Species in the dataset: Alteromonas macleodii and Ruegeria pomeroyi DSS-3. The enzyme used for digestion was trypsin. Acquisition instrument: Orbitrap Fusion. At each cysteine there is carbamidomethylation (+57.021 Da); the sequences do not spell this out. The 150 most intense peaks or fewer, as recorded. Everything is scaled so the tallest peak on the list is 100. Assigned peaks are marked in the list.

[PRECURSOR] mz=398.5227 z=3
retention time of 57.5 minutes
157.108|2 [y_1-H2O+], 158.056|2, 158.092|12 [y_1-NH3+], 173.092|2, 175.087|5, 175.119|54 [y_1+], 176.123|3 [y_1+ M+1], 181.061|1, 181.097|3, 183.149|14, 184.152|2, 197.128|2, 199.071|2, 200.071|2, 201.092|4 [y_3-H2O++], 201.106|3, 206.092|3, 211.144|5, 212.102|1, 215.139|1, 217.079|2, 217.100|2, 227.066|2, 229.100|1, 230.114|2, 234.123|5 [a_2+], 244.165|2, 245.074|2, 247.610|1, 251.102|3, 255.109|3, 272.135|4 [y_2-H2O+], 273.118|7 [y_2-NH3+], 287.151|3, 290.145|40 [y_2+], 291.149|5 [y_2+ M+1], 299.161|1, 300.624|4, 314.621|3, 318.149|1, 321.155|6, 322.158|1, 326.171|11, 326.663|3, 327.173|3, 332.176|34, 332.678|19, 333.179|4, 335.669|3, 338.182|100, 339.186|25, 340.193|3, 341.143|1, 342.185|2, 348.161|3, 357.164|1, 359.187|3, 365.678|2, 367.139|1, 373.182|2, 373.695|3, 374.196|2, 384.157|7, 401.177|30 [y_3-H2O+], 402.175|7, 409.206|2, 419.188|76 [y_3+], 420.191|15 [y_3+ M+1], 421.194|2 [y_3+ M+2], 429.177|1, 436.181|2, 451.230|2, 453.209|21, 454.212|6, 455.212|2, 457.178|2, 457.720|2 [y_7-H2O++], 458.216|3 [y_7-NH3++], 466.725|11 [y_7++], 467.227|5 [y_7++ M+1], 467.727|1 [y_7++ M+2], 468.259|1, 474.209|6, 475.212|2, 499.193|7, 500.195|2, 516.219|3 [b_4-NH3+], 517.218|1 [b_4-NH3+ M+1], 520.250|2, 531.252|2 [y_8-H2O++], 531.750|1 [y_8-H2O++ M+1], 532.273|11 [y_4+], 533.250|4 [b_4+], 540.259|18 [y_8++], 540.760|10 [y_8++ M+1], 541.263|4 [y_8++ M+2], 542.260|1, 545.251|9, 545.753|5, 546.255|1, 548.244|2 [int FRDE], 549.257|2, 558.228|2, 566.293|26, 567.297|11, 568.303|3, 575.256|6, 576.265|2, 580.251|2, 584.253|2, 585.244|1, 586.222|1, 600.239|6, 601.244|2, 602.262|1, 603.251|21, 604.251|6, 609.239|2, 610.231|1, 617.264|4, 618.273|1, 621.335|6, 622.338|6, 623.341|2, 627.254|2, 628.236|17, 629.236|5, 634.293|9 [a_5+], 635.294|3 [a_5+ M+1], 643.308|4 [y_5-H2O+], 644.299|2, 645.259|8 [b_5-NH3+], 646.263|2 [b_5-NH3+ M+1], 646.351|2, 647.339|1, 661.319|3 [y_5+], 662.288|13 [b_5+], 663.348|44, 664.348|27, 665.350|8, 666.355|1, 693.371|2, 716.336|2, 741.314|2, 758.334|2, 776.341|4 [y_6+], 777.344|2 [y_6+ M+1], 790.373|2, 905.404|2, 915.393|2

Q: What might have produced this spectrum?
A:
* NFRDEIEDR - very strong, 99%

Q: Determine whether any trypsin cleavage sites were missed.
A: Total missed: 1 (after R3).

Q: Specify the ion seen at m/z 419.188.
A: The m/z 419.188 peak is y_3+, meaning the last 3 residues (EDR), charge 1+.

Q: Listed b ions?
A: b4 and b5.